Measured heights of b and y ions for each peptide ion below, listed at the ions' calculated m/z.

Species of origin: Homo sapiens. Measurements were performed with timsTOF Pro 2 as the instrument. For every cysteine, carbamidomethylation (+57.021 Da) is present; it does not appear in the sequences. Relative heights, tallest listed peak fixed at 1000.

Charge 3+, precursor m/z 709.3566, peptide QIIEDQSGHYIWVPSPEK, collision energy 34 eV
(373.208 752) "y3"
(460.240 99) "y4"
(557.293 644) "y5"
(656.361 772) "y6"
(821.897 960) "y14²⁺"
(842.441 495) "y7"
(877.431 634) "b15²⁺"
(886.418 634) "y15²⁺"
(942.960 1000) "y16²⁺"
(955.525 356) "y8"
(990.479 555) "b17²⁺"
(999.502 277) "y17²⁺"

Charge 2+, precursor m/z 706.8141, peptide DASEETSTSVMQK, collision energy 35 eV
(274.103 1000) "b3"
(275.171 282) "y2"
(406.212 150) "y3"
(505.280 229) "y4"
(532.189 344) "b5"
(693.360 392) "y6"
(780.392 203) "y7"
(881.440 375) "y8"
(1010.482 93) "y9"
(1139.525 476) "y10"
(1226.557 234) "y11"

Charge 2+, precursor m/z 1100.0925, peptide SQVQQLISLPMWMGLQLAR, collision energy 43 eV
(487.299 747) "y4"
(571.283 626) "b5"
(684.367 458) "b6"
(788.445 313) "y7"
(797.452 639) "b7"
(884.484 747) "b8"
(997.568 1000) "b9"
(1202.617 385) "y10"
(1402.733 506) "y12"
(1515.817 108) "y13"

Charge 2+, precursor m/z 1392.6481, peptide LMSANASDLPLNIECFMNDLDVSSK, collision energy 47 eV
(321.177 873) "y3"
(517.244 1000) "b5"
(535.272 817) "y5"
(648.356 718) "y6"
(675.313 127) "b7"
(763.383 437) "y7"
(790.340 605) "b8"
(877.426 972) "y8"
(903.424 493) "b9"
(1008.467 605) "y9"
(1113.561 493) "b11"
(1340.688 141) "b13"
(1469.730 690) "b14"
(1557.692 535) "y13"

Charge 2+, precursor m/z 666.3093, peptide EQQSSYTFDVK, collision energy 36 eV
(246.181 425) "y2"
(361.208 862) "y3"
(386.167 655) "b3"
(508.277 1000) "y4"
(609.324 517) "y5"
(772.388 460) "y6"
(859.420 621) "y7"
(946.452 701) "y8"
(1074.510 678) "y9"

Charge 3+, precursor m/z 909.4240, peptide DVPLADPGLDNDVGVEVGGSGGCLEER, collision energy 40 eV
(304.162 756) "y2"
(425.239 333) "b4"
(433.204 603) "y3"
(496.277 1000) "b5"
(546.288 795) "y4"
(560.756 833) "y11²⁺"
(611.304 731) "b6"
(706.319 667) "y5"
(763.340 680) "y6"
(820.362 295) "y7"
(878.462 693) "b9"
(907.394 256) "y8"
(964.415 513) "y9"
(981.447 654) "y19²⁺"
(1021.437 911) "y10"
(1058.484 872) "y21²⁺"
(1120.505 308) "y11"
(1249.548 500) "y12"
(1321.627 320) "b13"
(1378.649 462) "b14"
(1477.717 462) "b15"

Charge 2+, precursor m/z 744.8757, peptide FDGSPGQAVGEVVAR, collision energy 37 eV
(246.156 985) "y2"
(263.103 507) "b2"
(320.124 149) "b3"
(345.224 433) "y3"
(504.209 776) "b5"
(561.230 672) "b6"
(630.357 194) "y6"
(689.289 134) "b7"
(729.425 627) "y7"
(760.326 582) "b8"
(800.462 836) "y8"
(985.543 1000) "y10"
(1082.595 806) "y11"
(1341.676 328) "y14"